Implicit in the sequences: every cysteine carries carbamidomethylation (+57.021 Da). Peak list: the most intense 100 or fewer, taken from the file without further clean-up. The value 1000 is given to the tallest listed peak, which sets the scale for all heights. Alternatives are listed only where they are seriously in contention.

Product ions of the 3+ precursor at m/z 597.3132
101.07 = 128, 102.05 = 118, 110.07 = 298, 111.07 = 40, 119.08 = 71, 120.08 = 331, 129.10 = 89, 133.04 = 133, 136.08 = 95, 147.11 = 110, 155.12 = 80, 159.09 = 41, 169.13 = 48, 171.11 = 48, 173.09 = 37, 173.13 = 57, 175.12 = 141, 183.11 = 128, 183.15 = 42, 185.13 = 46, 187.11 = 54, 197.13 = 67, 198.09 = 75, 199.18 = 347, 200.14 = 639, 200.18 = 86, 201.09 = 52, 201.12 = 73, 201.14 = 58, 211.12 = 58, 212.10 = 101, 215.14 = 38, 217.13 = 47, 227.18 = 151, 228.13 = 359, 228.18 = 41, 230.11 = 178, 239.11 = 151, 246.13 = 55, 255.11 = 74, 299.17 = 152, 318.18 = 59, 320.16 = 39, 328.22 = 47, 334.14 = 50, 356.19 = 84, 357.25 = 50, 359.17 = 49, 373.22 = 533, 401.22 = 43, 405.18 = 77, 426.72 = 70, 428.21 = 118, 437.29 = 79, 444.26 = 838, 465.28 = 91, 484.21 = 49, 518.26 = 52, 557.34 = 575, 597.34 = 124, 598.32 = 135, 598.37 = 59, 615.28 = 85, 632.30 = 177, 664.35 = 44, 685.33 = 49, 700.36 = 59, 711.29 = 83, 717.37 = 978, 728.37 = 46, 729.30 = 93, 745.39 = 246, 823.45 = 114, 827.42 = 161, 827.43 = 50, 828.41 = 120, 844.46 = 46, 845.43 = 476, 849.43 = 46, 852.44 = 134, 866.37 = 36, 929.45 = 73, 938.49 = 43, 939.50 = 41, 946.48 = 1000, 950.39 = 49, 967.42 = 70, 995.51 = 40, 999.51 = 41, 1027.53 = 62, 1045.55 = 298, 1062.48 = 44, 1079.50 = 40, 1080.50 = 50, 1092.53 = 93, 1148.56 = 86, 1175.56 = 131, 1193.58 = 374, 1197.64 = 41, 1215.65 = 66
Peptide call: NLAEFGIVTQCIAPTR (near certain)
Matched peaks: 101.07 [immonium Q], 102.05 [immonium E], 120.08 [immonium F], 133.04 [immonium C(cam)], 171.11 [int GI], 173.09 [int AE-CO], 173.13 [int VT-CO], 175.12 [y1], 183.11 [int VT-H2O], 185.13 [int LA], 187.11 [y3++], 200.14 [a2], 201.09 [int AE], 201.12 [int VT], 212.10 [int TQ-H2O], 228.13 [b2], 230.11 [int TQ], 299.17 [b3], 318.18 [int FGI], 334.14 [int EFG], 356.19 [y3-NH3], 373.22 [y3], 405.18 [int AEFG], 428.21 [b4], 444.26 [y4], 557.34 [y5], 615.28 [b6-NH3], 632.30 [b6], 717.37 [y6], 728.37 [b7-NH3], 745.39 [b7], 827.42 [y7-H2O], 827.43 [b8-NH3], 828.41 [y7-NH3], 844.46 [b8], 845.43 [y7], 929.45 [y8-NH3], 946.48 [y8], 1027.53 [y9-H2O], 1045.55 [y9], 1197.64 [y11-H2O], 1215.65 [y11]

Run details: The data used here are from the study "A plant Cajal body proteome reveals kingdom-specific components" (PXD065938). The sample comes from Nicotiana benthamiana. The study isolates plant Cajal bodies from Nicotiana benthamiana leaves by fluorescence-activated nuclei and particle sorting of coilin-GFP-labelled particles and profiles them by label-free proteomics against nuclear input and negative-control samples. TurboID proximity labelling with Cajal body proteins as baits, against free TurboID, complements the isolated proteome. The deposited runs are search-engine peak list partitions, each pooling spectra from all samples of one experiment. Conditions of this sample: material: leaf nuclear fractions and isolated Cajal bodies; extract: fluorescence-activated sorted nuclei and particles, crosslink reversed; method: label-free, Orbitrap Exploris 480, top20 HCD; pooled peak list. The digestion used trypsin. These are deconvoluted peaks, so an ion of higher charge, the precursor included, can appear at its 1+ m/z.